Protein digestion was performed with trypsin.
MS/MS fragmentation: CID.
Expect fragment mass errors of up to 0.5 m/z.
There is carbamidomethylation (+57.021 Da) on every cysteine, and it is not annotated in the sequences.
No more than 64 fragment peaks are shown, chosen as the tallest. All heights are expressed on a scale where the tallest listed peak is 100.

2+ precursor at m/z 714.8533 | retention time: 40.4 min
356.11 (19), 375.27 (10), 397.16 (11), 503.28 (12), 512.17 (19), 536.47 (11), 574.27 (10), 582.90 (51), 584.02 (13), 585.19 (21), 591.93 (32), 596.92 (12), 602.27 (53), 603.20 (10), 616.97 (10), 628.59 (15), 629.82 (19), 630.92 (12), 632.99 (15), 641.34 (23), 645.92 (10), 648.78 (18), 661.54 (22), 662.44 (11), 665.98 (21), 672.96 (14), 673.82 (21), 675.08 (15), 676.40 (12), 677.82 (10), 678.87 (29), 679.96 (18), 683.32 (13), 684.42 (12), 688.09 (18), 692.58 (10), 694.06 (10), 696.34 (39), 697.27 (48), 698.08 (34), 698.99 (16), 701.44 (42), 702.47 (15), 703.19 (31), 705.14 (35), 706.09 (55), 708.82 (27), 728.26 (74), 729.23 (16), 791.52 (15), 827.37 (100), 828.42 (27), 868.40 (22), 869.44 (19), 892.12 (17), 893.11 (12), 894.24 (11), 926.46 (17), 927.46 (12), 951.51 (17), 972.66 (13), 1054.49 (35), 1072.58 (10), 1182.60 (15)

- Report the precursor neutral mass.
  The neutral mass is 1427.692 Da, from (m/z − 1.00728) × 2.

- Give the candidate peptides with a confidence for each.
  1) FVQQVVSEDYSK, probability 99%

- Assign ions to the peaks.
  b3 (375.27), y3 (397.16), b4 (503.28), y4 (512.17), a5 (574.27), y10^2 (591.93), b5 (602.27), b5 13C (603.20), y5 or y11^2 (641.34), b6-H2O (683.32), b6 (701.44), b6 13C (702.47), precursor-H2O^2 (706.09), y6 (728.26), y6 13C (729.23), y7 (827.37), y7 13C (828.42), y8 (926.46), y8 13C (927.46), y9 (1054.49), y10 (1182.60)